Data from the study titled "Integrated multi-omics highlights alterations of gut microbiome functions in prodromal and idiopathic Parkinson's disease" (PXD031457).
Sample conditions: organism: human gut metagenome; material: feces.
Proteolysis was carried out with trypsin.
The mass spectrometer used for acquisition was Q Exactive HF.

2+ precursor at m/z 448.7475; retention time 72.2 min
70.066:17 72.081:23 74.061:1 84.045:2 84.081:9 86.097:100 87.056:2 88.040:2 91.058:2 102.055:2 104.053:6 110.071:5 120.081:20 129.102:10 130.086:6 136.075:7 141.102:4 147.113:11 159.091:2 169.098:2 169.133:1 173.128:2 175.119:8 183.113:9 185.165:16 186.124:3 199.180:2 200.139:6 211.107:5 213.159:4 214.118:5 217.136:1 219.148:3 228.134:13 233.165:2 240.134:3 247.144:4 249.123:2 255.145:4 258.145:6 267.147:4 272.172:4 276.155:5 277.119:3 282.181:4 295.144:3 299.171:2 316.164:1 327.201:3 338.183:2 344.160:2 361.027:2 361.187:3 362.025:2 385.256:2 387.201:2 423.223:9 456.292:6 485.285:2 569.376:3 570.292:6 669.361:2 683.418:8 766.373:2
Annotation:
- immonium V, 72.08
- immonium E-H2O, 84.05
- immonium K-NH3, 84.08
- immonium L/I, 86.10
- immonium N, 87.06
- immonium E, 102.06
- immonium F, 120.08
- y1-H2O, 129.10
- y1-NH3, 130.09
- y1, 147.11
- int NV-CO, 186.12
- a2, 200.14
- b2-NH3, 211.11
- int NV, 214.12
- int VF-CO, 219.15
- b2, 228.13
- int VF, 247.14
- int FE-CO, 249.12
- y2-H2O, 258.15
- int FF-CO, 267.15
- y2, 276.16
- int FE, 277.12
- int FF, 295.14
- b3, 327.20
- int NVF, 361.19
- y3, 423.22
- y4, 570.29
- y5, 669.36
- y6-NH3, 766.37
First choice: LNVFFEK
Probability: 98%
Modifications: none; Molecular formula: C44H65N9O11; Share of listed intensity explained: 65%; Bonds covered: 5 of 6; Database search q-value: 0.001; Precursor neutral mass: 895.480 Da; Residues whose order the peaks leave open: L1-N2